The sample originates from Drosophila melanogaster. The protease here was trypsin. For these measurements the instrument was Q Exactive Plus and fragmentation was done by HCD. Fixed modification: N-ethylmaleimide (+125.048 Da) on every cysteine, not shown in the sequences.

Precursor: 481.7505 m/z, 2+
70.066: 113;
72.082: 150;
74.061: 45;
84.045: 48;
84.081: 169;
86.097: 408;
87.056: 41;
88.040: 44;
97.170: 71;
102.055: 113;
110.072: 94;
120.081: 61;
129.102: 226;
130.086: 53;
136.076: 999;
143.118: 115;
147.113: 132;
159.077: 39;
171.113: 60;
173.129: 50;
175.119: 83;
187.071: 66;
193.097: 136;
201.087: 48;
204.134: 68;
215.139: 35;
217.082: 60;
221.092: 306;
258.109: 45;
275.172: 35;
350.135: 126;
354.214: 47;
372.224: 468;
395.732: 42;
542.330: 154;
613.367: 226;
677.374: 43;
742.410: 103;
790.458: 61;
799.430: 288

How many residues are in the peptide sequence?
Number of residues: 10.

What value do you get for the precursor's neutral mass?
961.486 Da, which is the difference m/z − 1.00728 multiplied by 2.

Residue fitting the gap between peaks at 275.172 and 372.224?
Here the gap is 97.052, a match for proline (P) with its residue mass of 97.053.

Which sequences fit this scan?
YGEAGLPAGK - 0.99

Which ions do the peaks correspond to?
70.066 -> imm. P; 84.045 -> imm. E-H2O; 84.081 -> imm. K-NH3; 86.097 -> imm. L/I; 102.055 -> imm. E; 129.102 -> y1-H2O; 130.086 -> y1-NH3; 136.076 -> imm. Y; 143.118 -> GL-CO internal; 147.113 -> y1; 159.077 -> GE-CO internal; 171.113 -> GL internal; 187.071 -> GE internal; 193.097 -> a2; 201.087 -> EA internal; 204.134 -> y2; 221.092 -> b2; 258.109 -> GEA internal; 275.172 -> y3; 350.135 -> b3; 354.214 -> y4-H2O; 372.224 -> y4; 542.330 -> y6; 613.367 -> y7; 742.410 -> y8; 799.430 -> y9

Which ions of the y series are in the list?
y1, y2, y3, y4, y6, y7, y8 and y9.